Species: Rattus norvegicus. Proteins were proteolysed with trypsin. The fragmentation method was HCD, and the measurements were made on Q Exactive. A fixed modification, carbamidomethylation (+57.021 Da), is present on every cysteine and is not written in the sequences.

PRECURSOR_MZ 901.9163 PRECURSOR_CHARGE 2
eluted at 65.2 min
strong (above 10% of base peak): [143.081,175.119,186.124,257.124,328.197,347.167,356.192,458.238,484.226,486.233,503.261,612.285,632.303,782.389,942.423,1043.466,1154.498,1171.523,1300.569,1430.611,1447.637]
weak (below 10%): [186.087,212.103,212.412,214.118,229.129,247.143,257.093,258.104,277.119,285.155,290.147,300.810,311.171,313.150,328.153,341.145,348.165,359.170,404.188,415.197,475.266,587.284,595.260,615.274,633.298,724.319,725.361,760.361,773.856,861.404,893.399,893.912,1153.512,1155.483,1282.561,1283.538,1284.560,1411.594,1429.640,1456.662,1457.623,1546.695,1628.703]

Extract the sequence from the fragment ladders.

For the precursor at m/z 901.9163 in charge state 2+, the neutral mass is 1801.818 Da.

The y-ion series, read from the C-terminus, with a start of 19.018 (water plus a proton):
y1 175.119: +156.101 = R
y2 290.147: +115.028 = D
y3 347.167: +57.020 = G
y4 484.226: +137.059 = H
y5 612.285: +128.059 = Q
y6 725.361: +113.076 = L/I
y7 782.389: +57.028 = G
y8 942.423: +160.034 = C(+57.02)
y9 1043.466: +101.043 = T
y10 1171.523: +128.057 = Q
y11 1300.569: +129.046 = E
y12 1447.637: +147.068 = F
y13 1546.695: +99.058 = V
What is left from the last y ion to MH+: 256.13 = a gap consistent with Q + Q

b ions in order from the N-terminus, measured from a proton (1.007):
b2 143.081: +142.074 = a gap consistent with A + A
b3 257.124: +114.043 = N
b4 356.192: +99.068 = V
b5 503.261: +147.069 = F
b6 632.303: +129.042 = E
b7 760.361: +128.058 = Q
b8 861.404: +101.043 = T
b ion 1456.662: +595.258 = an open gap
b ion 1628.703: +172.041 = possibly D + G (order not shown)
From the final b ion to the whole peptide (MH+ minus water): 156.11 = R

Putting the steps together: (142.074 Da)NVFEQTCGLQHGDR. This is not a full sequence. L = Leu or Ile.

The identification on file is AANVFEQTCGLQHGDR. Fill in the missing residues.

Gap 142.074 -> AA (142.074)
Total: 1801.817 Da calculated, 1801.818 Da from the precursor.

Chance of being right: 0.99
Annotation: y1 (175.119); y2 (290.147); y3 (347.167); y4 (484.226); y5 (612.285); y6 (725.361); y7 (782.389); y8 (942.423); y9 (1043.466); y10 (1171.523); y11 (1300.569); y12 (1447.637); y12^2 (724.319); y13 (1546.695); y13^2 (773.856); b2 (143.081); b3 (257.124); b4 (356.192); b5 (503.261); b6 (632.303); b7 (760.361); b8 (861.404); b13 (1456.662); b15 (1628.703); y5-17 (595.260); y10-18 (1153.512); y10-17 (1154.498); y11-18 (1282.561); y11-17 (1283.538); y12-17 (1430.611); b5-17 (486.233); b6-17 (615.274); a3 (229.129); a4 (328.197); a5 (475.266); prec-17^2 (893.399); internal-AN (186.087); internal-NV-28 (186.124); internal-NV (214.118); internal-VF (247.143); internal-FE (277.119); internal-ANV (285.155)